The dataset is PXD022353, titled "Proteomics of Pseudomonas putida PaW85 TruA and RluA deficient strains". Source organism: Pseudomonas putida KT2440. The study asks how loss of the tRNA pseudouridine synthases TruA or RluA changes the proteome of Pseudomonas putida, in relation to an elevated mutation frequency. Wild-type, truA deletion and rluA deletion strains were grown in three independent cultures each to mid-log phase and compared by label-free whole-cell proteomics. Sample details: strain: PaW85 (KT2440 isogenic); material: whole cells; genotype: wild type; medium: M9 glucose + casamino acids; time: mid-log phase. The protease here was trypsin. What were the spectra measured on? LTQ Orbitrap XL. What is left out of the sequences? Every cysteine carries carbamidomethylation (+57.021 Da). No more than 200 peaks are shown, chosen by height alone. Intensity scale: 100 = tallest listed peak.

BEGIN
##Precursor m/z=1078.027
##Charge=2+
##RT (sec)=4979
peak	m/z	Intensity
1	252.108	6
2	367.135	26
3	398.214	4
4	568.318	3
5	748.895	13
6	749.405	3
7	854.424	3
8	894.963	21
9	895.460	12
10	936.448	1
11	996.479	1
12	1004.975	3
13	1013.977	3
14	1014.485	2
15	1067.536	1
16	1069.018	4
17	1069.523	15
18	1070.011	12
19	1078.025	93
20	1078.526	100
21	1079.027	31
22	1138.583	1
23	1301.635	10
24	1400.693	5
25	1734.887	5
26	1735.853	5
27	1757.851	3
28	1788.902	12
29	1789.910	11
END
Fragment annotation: 252.108: b3, 367.135: b4, 398.214: y3, 568.318: y5, 854.424: b8, 894.963: y15^2+, 895.460: y15^2+ isotope, 936.448: b17^2+, 1004.975: b18^2+, 1067.536: y9, 1069.018: p-H2O^2+, 1069.523: p-NH3^2+, 1078.025: p^2+, 1078.526: p^2+ isotope, 1079.027: p^2+ 2nd isotope, 1138.583: y10, 1301.635: y11, 1400.693: y12, 1757.851: b16, 1788.902: y15, 1789.910: y15 isotope
Suggested sequence: GGHDPYKVYAAYHQAVNHK
Confidence in the match: 0.99
PTMs: none
Bonds covered: 10 of 18
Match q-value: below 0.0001
From protein: Pyruvate dehydrogenase E1 component (aceE, Q88QZ5)
Neutral mass: 2154.039 Da
Residues the ladder does not order: G1-H3, P5-K7, A11-Q14, A15-V16